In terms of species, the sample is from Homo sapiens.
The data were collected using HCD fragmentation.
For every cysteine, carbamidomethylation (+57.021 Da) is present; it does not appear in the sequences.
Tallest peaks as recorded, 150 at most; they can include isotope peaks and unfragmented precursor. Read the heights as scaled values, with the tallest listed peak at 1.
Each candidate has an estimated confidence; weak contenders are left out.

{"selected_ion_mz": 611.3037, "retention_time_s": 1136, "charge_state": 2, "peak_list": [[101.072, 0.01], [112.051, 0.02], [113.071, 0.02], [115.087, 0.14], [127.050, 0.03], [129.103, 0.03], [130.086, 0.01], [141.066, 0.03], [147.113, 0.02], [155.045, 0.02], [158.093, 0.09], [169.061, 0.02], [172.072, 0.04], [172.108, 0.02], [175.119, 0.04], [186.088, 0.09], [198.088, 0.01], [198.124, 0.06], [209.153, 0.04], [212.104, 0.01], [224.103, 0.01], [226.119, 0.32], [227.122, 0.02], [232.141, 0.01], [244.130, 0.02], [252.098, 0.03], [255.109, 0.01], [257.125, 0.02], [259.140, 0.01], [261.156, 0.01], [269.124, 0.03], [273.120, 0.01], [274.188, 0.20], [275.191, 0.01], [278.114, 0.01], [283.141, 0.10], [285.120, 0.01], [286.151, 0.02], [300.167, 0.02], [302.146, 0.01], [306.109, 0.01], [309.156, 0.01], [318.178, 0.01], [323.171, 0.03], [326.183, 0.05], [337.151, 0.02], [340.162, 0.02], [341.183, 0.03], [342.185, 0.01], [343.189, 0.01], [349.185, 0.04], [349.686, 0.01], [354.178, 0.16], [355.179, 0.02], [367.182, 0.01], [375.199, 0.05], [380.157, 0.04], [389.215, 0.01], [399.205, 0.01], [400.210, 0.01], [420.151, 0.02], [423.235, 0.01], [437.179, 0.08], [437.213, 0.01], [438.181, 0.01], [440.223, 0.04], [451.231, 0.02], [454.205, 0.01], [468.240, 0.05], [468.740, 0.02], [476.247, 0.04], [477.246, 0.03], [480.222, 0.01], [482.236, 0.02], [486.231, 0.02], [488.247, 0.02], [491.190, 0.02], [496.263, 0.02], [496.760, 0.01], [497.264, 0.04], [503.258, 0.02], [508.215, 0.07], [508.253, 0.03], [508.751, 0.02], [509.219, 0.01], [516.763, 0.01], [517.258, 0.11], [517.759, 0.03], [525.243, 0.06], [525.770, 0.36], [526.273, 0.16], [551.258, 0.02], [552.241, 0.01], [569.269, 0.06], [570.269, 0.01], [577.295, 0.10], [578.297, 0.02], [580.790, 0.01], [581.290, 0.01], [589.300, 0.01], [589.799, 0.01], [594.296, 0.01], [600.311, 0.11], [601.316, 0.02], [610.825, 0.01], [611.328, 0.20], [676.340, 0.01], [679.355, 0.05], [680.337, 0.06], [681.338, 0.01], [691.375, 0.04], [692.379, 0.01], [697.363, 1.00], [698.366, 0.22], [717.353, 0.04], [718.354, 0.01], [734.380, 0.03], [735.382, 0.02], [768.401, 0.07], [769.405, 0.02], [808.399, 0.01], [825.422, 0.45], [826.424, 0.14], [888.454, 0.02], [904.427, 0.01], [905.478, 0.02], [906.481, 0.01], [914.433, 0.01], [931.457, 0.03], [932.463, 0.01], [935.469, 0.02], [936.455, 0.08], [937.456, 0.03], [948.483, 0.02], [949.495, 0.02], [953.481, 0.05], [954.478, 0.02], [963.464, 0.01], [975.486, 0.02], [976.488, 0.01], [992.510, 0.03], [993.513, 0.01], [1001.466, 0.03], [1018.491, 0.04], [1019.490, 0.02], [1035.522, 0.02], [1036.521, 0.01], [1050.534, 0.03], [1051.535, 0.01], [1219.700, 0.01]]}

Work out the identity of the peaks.
y7: 697.363
y9: 825.422
y11^2: 525.770
PQ internal: 226.119
y7 M+1: 698.366
PQGA internal: 354.178
y11^2 M+1: 526.273
y9 M+1: 826.424
y6: 600.311
y11-NH3^2: 517.258
PQG internal: 283.141
QG-CO internal: 158.093
QG internal: 186.088
y10-NH3: 936.455
b5-NH3: 437.179
y8: 768.401
b6-NH3: 508.215
PQ-CO internal: 198.124
b6: 525.243
y7-NH3: 680.337
y4: 375.199
y10: 953.481
b2: 172.072
b4-NH3: 380.157
y7^2: 349.185
y11: 1050.534
y11-NH3^2 M+1: 517.759
b3-NH3: 252.098
y1-H2O: 129.103
y10-NH3 M+1: 937.456
b3: 269.124
PPQ internal: 323.171
PPQGGN internal: 551.258
y6 M+1: 601.316
QGA internal: 257.125
y8 M+1: 769.405
y5: 503.258
y2-NH3: 244.130
PQGAP internal: 451.231
PQGA internal M+1: 355.179
b2-NH3: 155.045
y10 M+1: 954.478
y5-NH3: 486.231
y1: 147.113
NPQ internal: 340.162
PQ internal M+1: 227.122
y3-H2O: 300.167
y11 M+1: 1051.535
b6-NH3 M+1: 509.219
y7^2 M+1: 349.686
y2: 261.156
b10: 904.427
y3: 318.178
immonium Q: 101.072
NP internal: 212.104
PPQGG internal: 437.213
y1-NH3: 130.086
y7-NH3 M+1: 681.338
y9-NH3: 808.399
b5: 454.205
b5-NH3 M+1: 438.181

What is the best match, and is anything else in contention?
GNPQGAPPQGGNK [near certain, 99%]

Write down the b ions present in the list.
b2, b3, b5, b6 and b10.

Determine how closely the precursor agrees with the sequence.
Expected m/z 611.3022; deviation +2.5 ppm.

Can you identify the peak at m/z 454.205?
m/z 454.205 is due to b5, that is, the first 5 residues (GNPQG), charge 1+.